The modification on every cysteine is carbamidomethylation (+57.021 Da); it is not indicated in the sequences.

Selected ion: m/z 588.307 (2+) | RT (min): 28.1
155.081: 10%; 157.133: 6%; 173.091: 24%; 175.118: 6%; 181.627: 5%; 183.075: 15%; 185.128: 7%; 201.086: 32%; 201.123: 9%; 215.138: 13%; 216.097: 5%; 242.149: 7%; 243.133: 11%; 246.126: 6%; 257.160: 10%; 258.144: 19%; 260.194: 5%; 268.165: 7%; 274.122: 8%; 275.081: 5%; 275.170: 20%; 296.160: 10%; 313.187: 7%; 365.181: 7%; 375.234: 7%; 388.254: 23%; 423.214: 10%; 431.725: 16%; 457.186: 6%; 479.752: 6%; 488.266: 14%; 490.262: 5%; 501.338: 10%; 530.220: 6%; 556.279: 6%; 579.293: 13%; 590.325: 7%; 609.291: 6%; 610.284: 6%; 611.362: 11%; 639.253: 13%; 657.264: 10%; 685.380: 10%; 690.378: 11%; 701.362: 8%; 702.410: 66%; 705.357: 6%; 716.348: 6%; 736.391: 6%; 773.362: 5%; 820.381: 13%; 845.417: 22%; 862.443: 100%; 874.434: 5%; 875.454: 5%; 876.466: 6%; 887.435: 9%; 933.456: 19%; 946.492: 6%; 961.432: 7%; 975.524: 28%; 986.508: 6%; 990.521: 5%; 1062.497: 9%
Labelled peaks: 275.170 (y2 +QK); 388.254 (y3 +L); 501.338 (y4 +L); 702.410 (y6 +NS); 862.443 (y7 +C); 431.725 (y7²⁺); 975.524 (y8 +L); 488.266 (y8²⁺); 201.086 (b2 +EA); 257.160 (y2-H2O); 258.144 (y2-NH3); 685.380 (y6-NH3); 845.417 (y7-NH3); 423.214 (y7-NH3²⁺); 479.752 (y8-NH3²⁺); 183.075 (b2-H2O); 296.160 (b3-H2O); 657.264 (b6-H2O); 173.091 (a2); 157.133 (internal AL-CO); 185.128 (internal AL); 201.123 (internal SL); 242.149 (internal LQ); 246.126 (internal LC-CO); 274.122 (internal LC); 275.081 (internal CN)
Assignment: EALCNSLLQK (prob. 99%)
Modified residues: only the fixed ones
Share of listed intensity explained: 63%
Bond coverage: 6 of 9
Protein match: A-factor-processing enzyme (STE23, Q06010)
Organism: Saccharomyces cerevisiae

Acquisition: Organism: Saccharomyces cerevisiae. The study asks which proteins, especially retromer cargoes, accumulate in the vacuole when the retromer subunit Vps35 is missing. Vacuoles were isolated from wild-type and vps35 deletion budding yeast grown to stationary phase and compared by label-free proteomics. Vacuole isolation from stationary-phase cells; digestion with the Preomics iST kit; label-free DDA on an Orbitrap Eclipse with FAIMS (-45/-65 V); Proteome Discoverer search against UniProt yeast, 1% FDR. Sample details: strain: BY4741; material: isolated vacuoles; genotype: vps35 deletion; time: stationary phase. Proteins were proteolysed with trypsin. Run on Orbitrap Eclipse, fragmented with HCD.